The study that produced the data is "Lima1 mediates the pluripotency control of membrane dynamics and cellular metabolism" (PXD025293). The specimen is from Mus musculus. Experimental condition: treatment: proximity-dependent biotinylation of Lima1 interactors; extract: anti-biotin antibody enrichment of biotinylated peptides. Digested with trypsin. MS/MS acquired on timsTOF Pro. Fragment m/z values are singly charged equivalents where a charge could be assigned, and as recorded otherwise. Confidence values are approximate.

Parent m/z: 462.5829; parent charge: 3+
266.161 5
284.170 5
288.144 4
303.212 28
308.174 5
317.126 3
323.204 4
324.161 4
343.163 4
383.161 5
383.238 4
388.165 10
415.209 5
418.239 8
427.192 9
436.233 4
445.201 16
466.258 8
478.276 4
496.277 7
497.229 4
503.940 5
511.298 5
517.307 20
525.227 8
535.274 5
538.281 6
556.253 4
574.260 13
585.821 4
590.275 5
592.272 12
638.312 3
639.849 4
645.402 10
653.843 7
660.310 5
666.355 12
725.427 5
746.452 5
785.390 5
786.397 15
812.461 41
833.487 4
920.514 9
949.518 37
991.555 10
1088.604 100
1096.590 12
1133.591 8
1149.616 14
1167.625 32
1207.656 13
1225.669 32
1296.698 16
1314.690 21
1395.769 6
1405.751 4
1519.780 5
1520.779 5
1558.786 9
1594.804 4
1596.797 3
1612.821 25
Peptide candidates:
1. AFAFHSTLQVHK, probability 99%
Chemical formula: C65H96N18O16 | Theoretical neutral mass: 1384.7252 Da | Precursor mass error: +1.2 ppm | Intensity explained: 27% | Cleavages seen: 9 of 11 | Measured neutral mass: 1384.727 Da
Labelled peaks:
266.161 5 y2-H2O
284.170 5 y2
288.144 4 unassigned
303.212 28 unassigned
308.174 5 unassigned
317.126 3 unassigned
323.204 4 unassigned
324.161 4 unassigned
343.163 4 unassigned
383.161 5 unassigned
383.238 4 y3
388.165 10 unassigned
415.209 5 unassigned
418.239 8 unassigned
427.192 9 unassigned
436.233 4 unassigned
445.201 16 unassigned
466.258 8 y8-H2O 2+
478.276 4 LQVH internal
496.277 7 unassigned
497.229 4 unassigned
503.940 5 unassigned
511.298 5 y4
517.307 20 unassigned
525.227 8 unassigned
535.274 5 unassigned
538.281 6 unassigned
556.253 4 unassigned
574.260 13 unassigned
585.821 4 unassigned
590.275 5 unassigned
592.272 12 unassigned
638.312 3 unassigned
639.849 4 unassigned
645.402 10 unassigned
653.843 7 unassigned
660.310 5 unassigned
666.355 12 unassigned
725.427 5 y6
746.452 5 unassigned
785.390 5 unassigned
786.397 15 unassigned
812.461 41 y7
833.487 4 unassigned
920.514 9 unassigned
949.518 37 y8
991.555 10 unassigned
1088.604 100 unassigned
1096.590 12 y9
1133.591 8 unassigned
1149.616 14 y10-H2O
1167.625 32 y10
1207.656 13 unassigned
1225.669 32 unassigned
1296.698 16 unassigned
1314.690 21 y11
1395.769 6 unassigned
1405.751 4 unassigned
1519.780 5 unassigned
1520.779 5 unassigned
1558.786 9 unassigned
1594.804 4 unassigned
1596.797 3 unassigned
1612.821 25 unassigned